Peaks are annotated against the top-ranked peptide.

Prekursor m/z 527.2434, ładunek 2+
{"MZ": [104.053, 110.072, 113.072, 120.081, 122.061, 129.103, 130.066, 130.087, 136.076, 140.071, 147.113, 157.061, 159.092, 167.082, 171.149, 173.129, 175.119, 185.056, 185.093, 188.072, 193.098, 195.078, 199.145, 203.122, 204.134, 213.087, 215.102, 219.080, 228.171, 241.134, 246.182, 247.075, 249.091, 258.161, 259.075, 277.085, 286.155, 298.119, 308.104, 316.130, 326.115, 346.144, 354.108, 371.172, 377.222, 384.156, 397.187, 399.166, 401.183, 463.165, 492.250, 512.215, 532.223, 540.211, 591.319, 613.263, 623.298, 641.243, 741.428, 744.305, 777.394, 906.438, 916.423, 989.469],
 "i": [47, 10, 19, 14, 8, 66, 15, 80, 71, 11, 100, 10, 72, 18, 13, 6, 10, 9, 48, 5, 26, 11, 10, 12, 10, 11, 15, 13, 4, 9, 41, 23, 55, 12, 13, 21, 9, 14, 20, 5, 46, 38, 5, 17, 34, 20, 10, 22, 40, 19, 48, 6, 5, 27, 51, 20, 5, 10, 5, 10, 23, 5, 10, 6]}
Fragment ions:
147.11 y1
246.18 y2
377.22 y3
492.25 y4
591.32 y5
777.39 y6
906.44 y7
277.09 b2
463.17 b3
129.10 y1-H2O
130.09 y1-NH3
228.17 y2-H2O
213.09 b2-CH4SO
259.08 b2-H2O
399.17 b3-CH4SO
613.26 b5-CH4SO
744.31 b6-CH4SO
249.09 a2
215.10 internal VD
219.08 internal DM-CO
247.08 internal DM
258.16 internal WV-CO
286.16 internal WV
298.12 internal EW-H2O
316.13 internal EW
346.14 internal VDM
401.18 internal WVD
532.22 internal WVDM
104.05 imm M
159.09 imm W
Plausible peptides:
- M(ox)EWVDMVK: 0.99
Modifications: oxidation on M1
Chemical formula: C46H72N10O14S2
Precursor error: +4.9 ppm
Intensity explained: 63%
Backbone bonds with an ion: 7 of 7
Protein: Chaperonin GroEL (groL, A0A0B7GQ81)
Protein positions: 483-490

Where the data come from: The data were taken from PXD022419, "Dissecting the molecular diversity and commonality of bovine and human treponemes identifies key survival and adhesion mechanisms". The sample: material: cell pellet. Peptides were produced with trypsin as the protease. Mass spectrometer: Q Exactive.